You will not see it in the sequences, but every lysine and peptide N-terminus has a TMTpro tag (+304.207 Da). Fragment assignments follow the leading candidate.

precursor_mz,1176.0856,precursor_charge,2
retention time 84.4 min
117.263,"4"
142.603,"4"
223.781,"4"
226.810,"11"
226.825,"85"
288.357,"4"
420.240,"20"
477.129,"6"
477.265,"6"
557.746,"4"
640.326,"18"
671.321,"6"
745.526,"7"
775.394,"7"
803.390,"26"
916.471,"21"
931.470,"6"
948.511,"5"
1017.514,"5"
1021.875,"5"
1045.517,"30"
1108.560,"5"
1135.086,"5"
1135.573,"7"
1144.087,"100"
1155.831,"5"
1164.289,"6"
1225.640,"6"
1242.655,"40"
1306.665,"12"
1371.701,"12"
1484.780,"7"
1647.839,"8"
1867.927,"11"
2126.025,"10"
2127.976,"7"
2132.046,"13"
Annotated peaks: 420.240: b1; 477.265: b2; 640.326: b3; 671.321: y6-CH4SO; 775.394: a4; 803.390: b4; 916.471: b5; 931.470: y8-CH4SO; 1045.517: b6; 1108.560: y9; 1144.087: parent-CH4SO 2+; 1242.655: y11-CH4SO; 1306.665: y11; 1371.701: y12-CH4SO; 1484.780: y13-CH4SO; 1867.927: y16-CH4SO
Proposed peptide: DGYYLEPTILFGQNNM[Oxidation]R
Assignment confidence: highly likely, 90%
Formula: C99[13C]7H160N24[15N]2O32S
Theoretical neutral mass: 2350.1588 Da
Precursor mass error: -0.9 ppm
Intensity explained: 61%
Cleavages seen: 7 of 16
Order taken from the database: P7-T8, I9-R17

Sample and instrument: Proteins were cut into peptides with trypsin. Acquisition was done on Orbitrap Fusion Lumos.